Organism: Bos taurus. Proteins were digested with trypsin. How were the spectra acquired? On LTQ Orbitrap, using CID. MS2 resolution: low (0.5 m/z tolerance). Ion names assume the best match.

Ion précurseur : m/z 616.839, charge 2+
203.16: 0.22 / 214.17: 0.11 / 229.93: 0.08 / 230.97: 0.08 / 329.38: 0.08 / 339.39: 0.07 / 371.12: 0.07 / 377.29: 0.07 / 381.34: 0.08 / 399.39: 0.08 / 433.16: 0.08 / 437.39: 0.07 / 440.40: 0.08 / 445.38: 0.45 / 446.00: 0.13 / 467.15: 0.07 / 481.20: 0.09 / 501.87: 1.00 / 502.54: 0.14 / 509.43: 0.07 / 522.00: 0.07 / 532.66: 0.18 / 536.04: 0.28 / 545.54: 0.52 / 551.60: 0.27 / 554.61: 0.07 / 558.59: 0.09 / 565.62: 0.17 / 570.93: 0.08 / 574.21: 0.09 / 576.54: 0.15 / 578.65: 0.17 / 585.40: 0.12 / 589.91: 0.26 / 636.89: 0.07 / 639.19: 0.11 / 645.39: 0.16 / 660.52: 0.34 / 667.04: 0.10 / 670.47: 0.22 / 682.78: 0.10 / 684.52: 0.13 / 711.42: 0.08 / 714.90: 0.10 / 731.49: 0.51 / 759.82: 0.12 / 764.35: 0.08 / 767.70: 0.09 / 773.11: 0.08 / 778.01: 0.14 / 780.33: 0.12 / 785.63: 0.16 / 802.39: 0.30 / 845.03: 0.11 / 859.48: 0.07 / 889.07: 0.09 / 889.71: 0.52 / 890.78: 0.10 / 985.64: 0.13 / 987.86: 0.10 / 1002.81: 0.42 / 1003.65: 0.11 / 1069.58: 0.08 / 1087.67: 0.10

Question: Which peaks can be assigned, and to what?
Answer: 501.87 -> y10 2+, 545.54 -> y5, 889.71 -> y9, 731.49 -> y7, 445.38 -> y9 2+, 1002.81 -> y10, 660.52 -> y6, 802.39 -> y8, 551.60 -> y11 2+, 203.16 -> a2, 670.47 -> b7-H2O, 785.63 -> y8-NH3, 502.54 -> b5, 985.64 -> y10-NH3, 1003.65 -> y10 isotope, 890.78 -> y9 isotope, 399.39 -> y4-H2O, 1069.58 -> b11-NH3

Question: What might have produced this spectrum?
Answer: MVLSAADKGNVK (99%)